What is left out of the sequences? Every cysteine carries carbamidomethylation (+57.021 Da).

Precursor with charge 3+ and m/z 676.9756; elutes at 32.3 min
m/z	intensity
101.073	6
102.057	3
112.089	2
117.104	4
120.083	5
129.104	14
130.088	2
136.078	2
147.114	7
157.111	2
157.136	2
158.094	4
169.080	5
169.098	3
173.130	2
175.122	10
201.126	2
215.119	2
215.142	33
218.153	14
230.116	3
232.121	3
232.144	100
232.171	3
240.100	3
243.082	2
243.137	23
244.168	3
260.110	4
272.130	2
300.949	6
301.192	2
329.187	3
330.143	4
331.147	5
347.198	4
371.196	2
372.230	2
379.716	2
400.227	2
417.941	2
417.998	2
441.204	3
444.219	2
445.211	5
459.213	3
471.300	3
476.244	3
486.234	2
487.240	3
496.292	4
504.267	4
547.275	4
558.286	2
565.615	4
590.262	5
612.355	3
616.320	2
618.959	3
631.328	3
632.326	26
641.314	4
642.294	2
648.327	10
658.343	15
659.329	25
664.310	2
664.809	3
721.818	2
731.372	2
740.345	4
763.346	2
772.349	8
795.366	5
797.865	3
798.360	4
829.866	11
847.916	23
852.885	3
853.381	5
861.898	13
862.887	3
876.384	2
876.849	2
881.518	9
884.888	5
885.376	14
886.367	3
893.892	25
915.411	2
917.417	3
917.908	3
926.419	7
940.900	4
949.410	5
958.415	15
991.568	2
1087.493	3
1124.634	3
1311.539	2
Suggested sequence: IEQDTDRDNFM[+15.9949]TAEEAK [0.99]
Modifications: oxidation on M11 | Molecular formula: C82H129N23O35S | Intensity explained: 42% | Bonds covered: 13 of 16 | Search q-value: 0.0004 | Protein match: ATP-dependent Clp protease proteolytic subunit (clpP, A0A1D2LGV8) | Residues: 165-181 | Species: Brochothrix thermosphacta | Observed mass: 2027.905 Da
Fragment matches:
a2 215.142
y15++ 893.892
b2 243.137
y16++ 958.415
y15-NH3++ 885.376
y1-H2O 129.104
y2 218.153
y15-CH4SO++ 861.898
y14++ 829.866
y6 648.327
y13++ 772.349
y16-CH4SO++ 926.419
y1 147.114
imm Q 101.073
imm F 120.083
y16-H2O++ 949.410
y7 795.366
y15-H2O++ 884.888
y3 347.198
y5 547.275
y13-CH4SO++ 740.345
y14-CH4SO++ isotope 798.360
y4 476.244
y14-CH4SO++ 797.865
imm E 102.057
y4-NH3 459.213
y11++ isotope 664.809
y3-H2O 329.187
y2-NH3 201.126
y11++ 664.310
y12++ 721.818
imm R-NH3 112.089
y13-H2O++ 763.346
b3 371.196
y1-NH3 130.088

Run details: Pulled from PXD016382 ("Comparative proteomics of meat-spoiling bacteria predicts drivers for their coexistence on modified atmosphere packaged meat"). The enzyme used for digestion was trypsin. Instrument used: Q Exactive HF-X. Fragmentation used: HCD.